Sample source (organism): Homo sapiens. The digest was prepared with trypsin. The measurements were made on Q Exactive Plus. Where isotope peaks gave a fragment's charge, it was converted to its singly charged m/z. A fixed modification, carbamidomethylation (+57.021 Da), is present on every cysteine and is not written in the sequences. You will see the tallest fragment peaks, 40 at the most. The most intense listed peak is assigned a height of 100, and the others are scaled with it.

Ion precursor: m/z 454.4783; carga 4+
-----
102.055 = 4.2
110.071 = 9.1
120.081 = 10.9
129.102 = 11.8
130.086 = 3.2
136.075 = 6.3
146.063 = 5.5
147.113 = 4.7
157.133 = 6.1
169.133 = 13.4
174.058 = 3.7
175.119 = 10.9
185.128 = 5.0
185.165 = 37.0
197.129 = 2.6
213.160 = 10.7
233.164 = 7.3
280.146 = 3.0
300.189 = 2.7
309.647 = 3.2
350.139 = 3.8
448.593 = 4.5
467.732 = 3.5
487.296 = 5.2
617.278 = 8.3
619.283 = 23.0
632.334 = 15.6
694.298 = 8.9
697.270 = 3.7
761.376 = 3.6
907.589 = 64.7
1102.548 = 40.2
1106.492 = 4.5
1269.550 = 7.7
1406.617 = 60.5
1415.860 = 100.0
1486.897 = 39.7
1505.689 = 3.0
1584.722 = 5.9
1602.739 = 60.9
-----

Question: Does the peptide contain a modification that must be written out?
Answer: No modification to report.

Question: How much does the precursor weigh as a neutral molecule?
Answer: With 1.00728 as the proton mass, (m/z − 1.00728) × 4 = 1813.884 Da.

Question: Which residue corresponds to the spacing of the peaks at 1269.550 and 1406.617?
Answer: They sit 137.067 apart, and that matches histidine (H) (residue mass 137.059).

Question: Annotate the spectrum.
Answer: 102.055 Imm-E | 110.071 Imm-H | 129.102 y1-H2O | 130.086 y1-NH3 | 136.075 Imm-Y | 147.113 y1 | 185.165 a2 | 213.160 b2 | 632.334 y5 | 761.376 y6 | 1106.492 y9 | 1269.550 y10 | 1406.617 y11 | 1505.689 y12 | 1584.722 y13-H2O | 1602.739 y13

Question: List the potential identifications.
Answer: LVPVHYDETEAEREK, 0.99

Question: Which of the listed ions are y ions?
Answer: y1, y5, y6, y9, y10, y11, y12 and y13.